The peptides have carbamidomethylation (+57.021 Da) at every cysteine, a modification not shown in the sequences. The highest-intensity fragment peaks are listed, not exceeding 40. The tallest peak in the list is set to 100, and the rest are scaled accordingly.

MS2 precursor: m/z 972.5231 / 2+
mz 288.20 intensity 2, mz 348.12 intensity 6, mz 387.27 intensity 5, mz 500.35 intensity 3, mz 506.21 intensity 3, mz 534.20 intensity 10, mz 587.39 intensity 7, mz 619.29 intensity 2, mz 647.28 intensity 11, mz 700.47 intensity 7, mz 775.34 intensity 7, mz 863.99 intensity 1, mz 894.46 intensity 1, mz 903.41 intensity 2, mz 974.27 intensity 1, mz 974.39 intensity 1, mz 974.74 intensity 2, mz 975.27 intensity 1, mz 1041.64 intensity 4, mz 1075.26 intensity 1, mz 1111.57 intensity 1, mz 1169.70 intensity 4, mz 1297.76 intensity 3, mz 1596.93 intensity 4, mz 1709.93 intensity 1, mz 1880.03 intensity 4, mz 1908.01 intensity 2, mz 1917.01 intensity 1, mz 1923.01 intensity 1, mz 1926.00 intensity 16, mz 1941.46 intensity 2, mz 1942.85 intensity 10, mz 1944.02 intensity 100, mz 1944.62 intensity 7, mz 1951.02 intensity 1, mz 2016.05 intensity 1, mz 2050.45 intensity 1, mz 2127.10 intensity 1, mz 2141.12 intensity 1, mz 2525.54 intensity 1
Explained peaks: 288.20 is y2, 387.27 is y3, 500.35 is y4, 587.39 is y5, 700.47 is y6, 1041.64 is y9, 1169.70 is y10, 1297.76 is y11, 1596.93 is y13, 348.12 is b3, 534.20 is b4, 647.28 is b5, 775.34 is b6, 903.41 is b7, 506.21 is a4, 619.29 is a5, 1944.02 is parent
Candidate peptides: {"M(ox)AEWIQQNNILSIVLR": "secure, 99%"}
Mods: oxidation on M1
Elemental formula: C86H142N24O25S
Monoisotopic mass: 1943.0299 Da
Error: +0.9 ppm
Explained intensity: 74%
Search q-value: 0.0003
Source protein: Ubiquitin carboxyl-terminal hydrolase 9X (Usp9x, P70398)
Position in protein: 386-401
Taxon: Mus musculus

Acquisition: Sample organism: Mus musculus. Recorded for this sample: treatment: proximity-dependent biotinylation of Lima1 interactors; extract: anti-biotin antibody enrichment of biotinylated peptides. Enzyme used for proteolysis: trypsin. These spectra were measured on timsTOF Pro. Charge deconvolution was applied to those fragments whose charge was readable.